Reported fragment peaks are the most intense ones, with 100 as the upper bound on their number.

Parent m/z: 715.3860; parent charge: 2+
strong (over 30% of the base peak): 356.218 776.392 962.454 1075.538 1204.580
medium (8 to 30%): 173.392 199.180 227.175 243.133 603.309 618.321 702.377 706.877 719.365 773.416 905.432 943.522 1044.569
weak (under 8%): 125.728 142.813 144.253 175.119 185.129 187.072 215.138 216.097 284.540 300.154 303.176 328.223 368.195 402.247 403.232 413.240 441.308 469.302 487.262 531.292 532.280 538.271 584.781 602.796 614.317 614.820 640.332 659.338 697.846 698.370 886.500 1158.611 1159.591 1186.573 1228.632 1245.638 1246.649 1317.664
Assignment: LASNTGLAVAEVER
Match confidence: very strong, 99%
Matched intensity: 22%; Backbone bonds with an ion: 10 of 13; Observed mass: 1428.757 Da; Order not fixed by the main ion series: L1-A2, A10-E11, V12-E13
Assignments: 175.119 = y1+; 403.232 = y3+; 603.309 = y5+; 702.377 = y6+; 773.416 = y7+; 886.500 = y8+; 943.522 = y9+; 1044.569 = y10+; 1158.611 = y11+; 1245.638 = y12+; 185.129 = b2+; 614.317 = y12-H2O++; 368.195 = b4-H2O+; 640.332 = b7-NH3+; 706.877 = precursor-NH3++; 300.154 = internal-VAE; 1246.649 = y12+ isotope
Probable co-eluting peptide: ILEIGEGTSEVQR (2+, m/z 715.88): 227.175 = b2+; 303.176 = y2+; 356.218 = b3+; 402.247 = y3+; 469.302 = b4+; 531.292 = y4+; 618.321 = y5+; 719.365 = y6+; 776.392 = y7+; 905.432 = y8+; 962.454 = y9+; 1075.538 = y10+; 1204.580 = y11+; 1317.664 = y12+

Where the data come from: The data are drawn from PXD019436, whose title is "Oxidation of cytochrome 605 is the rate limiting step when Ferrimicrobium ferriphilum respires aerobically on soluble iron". The sample was prepared from Ferrimicrobium acidiphilum DSM 19497. Recorded for this sample: run type: fraction series; strain: DSM 19497; material: cells; fraction: basic reverse phase fraction 06. Proteins were digested with trypsin. The peptide ions were fragmented by HCD; the mass spectrometer was Orbitrap Fusion.